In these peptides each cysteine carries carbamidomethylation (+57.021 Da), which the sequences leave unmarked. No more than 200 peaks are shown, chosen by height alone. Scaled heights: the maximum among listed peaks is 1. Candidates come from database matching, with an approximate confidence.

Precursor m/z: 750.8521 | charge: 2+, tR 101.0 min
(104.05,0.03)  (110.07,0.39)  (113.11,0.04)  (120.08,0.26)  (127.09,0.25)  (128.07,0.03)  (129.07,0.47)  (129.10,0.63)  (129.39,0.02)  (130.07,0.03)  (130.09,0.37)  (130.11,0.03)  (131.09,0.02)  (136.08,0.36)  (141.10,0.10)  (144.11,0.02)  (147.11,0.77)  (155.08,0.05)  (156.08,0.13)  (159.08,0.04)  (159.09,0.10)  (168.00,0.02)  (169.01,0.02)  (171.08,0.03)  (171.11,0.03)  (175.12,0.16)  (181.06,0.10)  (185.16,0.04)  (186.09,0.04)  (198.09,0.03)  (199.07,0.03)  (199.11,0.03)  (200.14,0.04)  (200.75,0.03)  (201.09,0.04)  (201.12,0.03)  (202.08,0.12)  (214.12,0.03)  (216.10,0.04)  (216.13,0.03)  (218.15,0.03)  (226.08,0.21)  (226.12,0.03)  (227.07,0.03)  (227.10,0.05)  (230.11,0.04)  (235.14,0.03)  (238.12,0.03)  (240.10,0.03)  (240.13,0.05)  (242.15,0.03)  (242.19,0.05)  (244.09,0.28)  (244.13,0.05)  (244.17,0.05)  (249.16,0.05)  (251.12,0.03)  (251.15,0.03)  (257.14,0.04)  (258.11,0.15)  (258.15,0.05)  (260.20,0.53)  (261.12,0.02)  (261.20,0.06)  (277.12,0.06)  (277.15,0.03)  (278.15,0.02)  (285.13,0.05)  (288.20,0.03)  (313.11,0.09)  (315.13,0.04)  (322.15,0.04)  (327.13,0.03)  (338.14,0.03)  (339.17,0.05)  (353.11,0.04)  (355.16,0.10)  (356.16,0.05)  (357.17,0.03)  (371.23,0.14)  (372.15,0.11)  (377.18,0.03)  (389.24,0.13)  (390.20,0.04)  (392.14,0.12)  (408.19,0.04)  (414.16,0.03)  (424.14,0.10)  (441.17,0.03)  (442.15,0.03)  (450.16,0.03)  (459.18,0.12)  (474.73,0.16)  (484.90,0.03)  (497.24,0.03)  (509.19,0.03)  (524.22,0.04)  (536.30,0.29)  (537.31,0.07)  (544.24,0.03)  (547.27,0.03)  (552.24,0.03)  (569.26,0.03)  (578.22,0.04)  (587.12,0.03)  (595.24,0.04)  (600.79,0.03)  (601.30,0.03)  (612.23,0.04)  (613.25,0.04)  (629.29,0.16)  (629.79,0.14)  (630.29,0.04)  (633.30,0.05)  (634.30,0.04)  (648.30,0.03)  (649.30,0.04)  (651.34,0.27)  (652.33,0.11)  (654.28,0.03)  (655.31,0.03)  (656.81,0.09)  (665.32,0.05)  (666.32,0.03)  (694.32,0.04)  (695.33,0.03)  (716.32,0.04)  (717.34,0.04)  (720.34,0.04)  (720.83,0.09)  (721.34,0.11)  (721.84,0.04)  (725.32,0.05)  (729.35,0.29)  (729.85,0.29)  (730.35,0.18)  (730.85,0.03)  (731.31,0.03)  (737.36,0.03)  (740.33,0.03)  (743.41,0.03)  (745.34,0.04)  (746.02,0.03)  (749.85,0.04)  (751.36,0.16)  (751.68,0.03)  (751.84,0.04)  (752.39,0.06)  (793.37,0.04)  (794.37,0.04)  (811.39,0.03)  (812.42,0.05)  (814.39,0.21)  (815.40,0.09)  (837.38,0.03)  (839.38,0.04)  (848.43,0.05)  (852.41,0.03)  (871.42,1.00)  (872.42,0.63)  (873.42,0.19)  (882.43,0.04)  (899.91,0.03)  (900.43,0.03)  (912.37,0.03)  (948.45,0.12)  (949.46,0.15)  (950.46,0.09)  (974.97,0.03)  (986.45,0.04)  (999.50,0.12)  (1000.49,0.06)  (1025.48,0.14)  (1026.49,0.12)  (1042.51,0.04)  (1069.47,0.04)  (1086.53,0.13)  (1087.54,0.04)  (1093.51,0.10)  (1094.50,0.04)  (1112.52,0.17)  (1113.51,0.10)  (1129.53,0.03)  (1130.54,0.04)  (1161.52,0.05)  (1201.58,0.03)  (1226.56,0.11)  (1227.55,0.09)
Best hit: GAENSK[Carbamyl]GYDFEIK, very strong
Modified residues: carbamylation on K6; Calculated mass: 1499.6892 Da; Matched intensity: 50%; Bond coverage: 11 of 12; Protein: Kinetochore protein NDC80 homolog (NDC80, O14777); Protein positions: 428-440; Taxon: Homo sapiens; Order taken from the database: G1-A2
Annotation: 147.11 = y1 +K | 260.20 = y2 +I | 389.24 = y3 +E | 536.30 = y4 +F | 651.34 = y5 +D | 814.39 = y6 +Y | 871.42 = y7 +G | 129.07 = b2 +GA | 258.11 = b3 +E | 372.15 = b4 +N | 459.18 = b5 +S | 129.10 = y1-H2O | 130.09 = y1-NH3 | 242.19 = y2-H2O | 371.23 = y3-H2O | 1025.48 = y8-NH3 | 1112.52 = y9-NH3 | 1226.56 = y10-NH3 | 240.10 = b3-H2O | 441.17 = b5-H2O | 442.15 = b5-NH3 | 613.25 = b6-NH3 | 230.11 = a3 | 201.09 = internal AE | 202.08 = internal NS | 216.10 = internal EN-CO | 226.08 = internal EN-H2O | 244.09 = internal EN | 277.12 = internal FE | 315.13 = internal AEN | 390.20 = internal FEI | 392.14 = internal DFE | 120.08 = imm. F | 136.08 = imm. Y | 131.09 = y1-NH3+i | 261.20 = y2+i | 815.40 = y6+i | 872.42 = y7+i | 873.42 = y7+2i | 1026.49 = y8-NH3+i

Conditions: Sample species: Homo sapiens. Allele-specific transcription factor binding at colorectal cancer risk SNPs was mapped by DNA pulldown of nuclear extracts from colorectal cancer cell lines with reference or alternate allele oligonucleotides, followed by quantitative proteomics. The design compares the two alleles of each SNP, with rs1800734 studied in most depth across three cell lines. The sample: strain: LoVo. Cleavage enzyme: trypsin. Fragmentation was done with HCD.